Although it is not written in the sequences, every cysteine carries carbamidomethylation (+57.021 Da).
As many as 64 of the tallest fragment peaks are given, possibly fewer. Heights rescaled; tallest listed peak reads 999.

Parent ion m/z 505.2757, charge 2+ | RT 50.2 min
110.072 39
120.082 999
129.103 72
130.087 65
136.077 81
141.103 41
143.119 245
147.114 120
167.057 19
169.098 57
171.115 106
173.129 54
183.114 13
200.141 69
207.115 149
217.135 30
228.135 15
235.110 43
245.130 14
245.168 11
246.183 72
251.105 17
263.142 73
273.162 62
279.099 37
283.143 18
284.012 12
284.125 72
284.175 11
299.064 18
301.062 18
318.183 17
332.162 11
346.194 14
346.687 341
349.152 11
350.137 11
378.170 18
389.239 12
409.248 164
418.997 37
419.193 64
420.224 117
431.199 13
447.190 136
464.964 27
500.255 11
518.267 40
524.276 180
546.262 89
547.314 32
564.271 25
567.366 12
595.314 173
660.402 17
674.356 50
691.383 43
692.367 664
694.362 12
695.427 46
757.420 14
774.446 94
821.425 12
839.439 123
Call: GLFPAN(deam)YVK (prob. 0.80); GIFPAN(deam)YVK (prob. 0.20)
Peak labels, taking the likeliest candidate: 120.082 is F immonium; 129.103 is y1-H2O+; 130.087 is y1-NH3+; 136.077 is Y immonium; 141.103 is internal PA-CO; 143.119 is a2+; 147.114 is y1+; 169.098 is internal PA; 171.115 is b2+; 217.135 is internal FP-CO; 245.130 is internal FP; 246.183 is y2+; 251.105 is internal N(deam)Y-CO; 263.142 is internal YV; 279.099 is internal N(deam)Y; 284.125 is internal PAN(deam); 318.183 is b3+; 346.687 is y6++; 350.137 is internal AN(deam)Y; 378.170 is internal N(deam)YV; 409.248 is y3+; 420.224 is y7++; 431.199 is internal FPAN(deam); 447.190 is internal PAN(deam)Y; 524.276 is y4+; 546.262 is internal PAN(deam)YV; 595.314 is y5+; 692.367 is y6+; 839.439 is y7+

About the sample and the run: The sample originates from Homo sapiens. The data were collected using HCD fragmentation.